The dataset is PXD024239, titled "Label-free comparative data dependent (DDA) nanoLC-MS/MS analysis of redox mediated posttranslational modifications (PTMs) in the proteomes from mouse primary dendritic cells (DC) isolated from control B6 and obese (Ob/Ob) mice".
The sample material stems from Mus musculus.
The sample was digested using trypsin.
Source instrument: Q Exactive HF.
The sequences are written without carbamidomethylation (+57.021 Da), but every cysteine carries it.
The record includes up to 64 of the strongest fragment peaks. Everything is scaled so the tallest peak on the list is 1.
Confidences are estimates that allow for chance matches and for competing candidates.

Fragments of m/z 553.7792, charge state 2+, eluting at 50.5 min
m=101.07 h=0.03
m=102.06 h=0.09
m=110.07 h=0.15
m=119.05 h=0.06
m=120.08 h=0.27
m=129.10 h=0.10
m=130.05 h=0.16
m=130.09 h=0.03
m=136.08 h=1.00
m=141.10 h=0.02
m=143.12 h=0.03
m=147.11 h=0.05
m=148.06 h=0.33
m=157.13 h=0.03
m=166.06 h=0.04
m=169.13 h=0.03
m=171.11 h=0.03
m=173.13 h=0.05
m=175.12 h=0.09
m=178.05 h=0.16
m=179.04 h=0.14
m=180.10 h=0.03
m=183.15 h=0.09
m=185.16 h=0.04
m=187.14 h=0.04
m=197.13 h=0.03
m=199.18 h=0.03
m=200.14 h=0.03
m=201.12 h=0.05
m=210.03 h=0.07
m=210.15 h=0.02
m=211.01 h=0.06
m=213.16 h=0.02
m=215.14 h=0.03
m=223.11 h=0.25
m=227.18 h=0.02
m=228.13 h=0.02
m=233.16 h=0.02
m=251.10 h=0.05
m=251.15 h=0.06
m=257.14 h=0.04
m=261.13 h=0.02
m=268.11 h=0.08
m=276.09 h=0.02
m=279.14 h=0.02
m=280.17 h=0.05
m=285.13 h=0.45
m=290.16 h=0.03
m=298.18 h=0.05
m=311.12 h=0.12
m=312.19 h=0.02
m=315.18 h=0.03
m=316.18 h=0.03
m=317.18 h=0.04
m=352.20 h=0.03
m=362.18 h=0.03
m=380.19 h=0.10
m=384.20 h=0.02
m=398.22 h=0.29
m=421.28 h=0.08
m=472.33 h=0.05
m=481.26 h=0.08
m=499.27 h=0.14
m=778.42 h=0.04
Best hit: FHLTPLSYE, near certain, 98%
Error: -0.5 ppm; Cleavages seen: 5 of 8; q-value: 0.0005; Protein: Splicing factor 3B subunit 3 (Sf3b3, Q921M3); Position in protein: 729-737; Specificity: one end was not made by the enzyme; Residues whose order the peaks leave open: F1-H2, P5-S7
Marked peaks: 102.06 immonium E | 110.07 immonium H | 120.08 immonium F | 130.05 y1-H2O | 136.08 immonium Y | 148.06 y1 | 173.13 internal LS-CO | 187.14 internal LT-CO | 197.13 internal LT-H2O | 201.12 internal LS | 215.14 internal LT | 223.11 internal SY-CO | 251.10 internal SY | 251.15 internal HL | 257.14 a2 | 280.17 internal PLS-H2O | 285.13 b2 | 298.18 internal PLS | 311.12 y2 | 312.19 internal LTP | 398.22 b3 | 481.26 b4-H2O | 499.27 b4 | 778.42 b7-H2O